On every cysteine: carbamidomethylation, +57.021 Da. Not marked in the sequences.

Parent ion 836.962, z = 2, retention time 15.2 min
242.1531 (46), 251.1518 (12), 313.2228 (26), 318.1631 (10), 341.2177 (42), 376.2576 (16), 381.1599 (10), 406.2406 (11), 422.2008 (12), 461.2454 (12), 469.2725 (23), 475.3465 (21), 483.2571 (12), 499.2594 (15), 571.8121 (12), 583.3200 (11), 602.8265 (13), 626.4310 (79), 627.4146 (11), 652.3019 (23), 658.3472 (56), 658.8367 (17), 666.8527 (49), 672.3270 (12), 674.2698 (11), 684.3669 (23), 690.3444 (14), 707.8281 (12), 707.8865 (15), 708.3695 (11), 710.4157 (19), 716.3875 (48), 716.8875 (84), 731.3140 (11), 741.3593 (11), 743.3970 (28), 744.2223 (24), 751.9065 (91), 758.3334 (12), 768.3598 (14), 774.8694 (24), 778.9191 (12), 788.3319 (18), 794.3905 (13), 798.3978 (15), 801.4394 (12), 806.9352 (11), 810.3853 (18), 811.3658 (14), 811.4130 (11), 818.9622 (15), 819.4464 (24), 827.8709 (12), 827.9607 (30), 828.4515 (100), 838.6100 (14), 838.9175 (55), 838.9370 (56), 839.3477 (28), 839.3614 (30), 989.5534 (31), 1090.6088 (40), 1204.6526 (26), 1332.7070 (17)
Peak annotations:
| m/z | ion |
|---|---|
| 828.4515 | precursor-NH3++ |
| 751.9065 | y14++ |
| 716.8875 | y13++ 13C |
| 658.3472 | y12-NH3++ |
| 666.8527 | y12++ |
| 716.3875 | y13++ |
| 242.1531 | b3 |
| 341.2177 | b4 |
| 1090.6088 | y10 |
| 989.5534 | y9 |
| 827.9607 | precursor-H2O++ |
| 743.3970 | y14-NH3++ |
| 313.2228 | a4 |
| 1204.6526 | y11 |
| 469.2725 | b5 |
| 684.3669 | b7 |
| 1332.7070 | y12 |
| 376.2576 | y3 |
| 798.3978 | b8 |
| 707.8865 | y13-NH3++ |
| 602.8265 | y11++ |
| 801.4394 | y15++ |
| 583.3200 | b6 |
Top hit: AVAVQNTNTAEVVTKK - very high
Molecular formula: C71H125N21O25
Theoretical neutral mass: 1671.9155 Da
Intensity explained: 52%
Bonds covered: 9 of 15
Neutral mass: 1671.909 Da

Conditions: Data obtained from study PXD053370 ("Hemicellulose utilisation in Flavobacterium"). Source organism: Flavobacterium sp. F52. Digestion enzyme: trypsin. For these measurements the instrument was Orbitrap Fusion.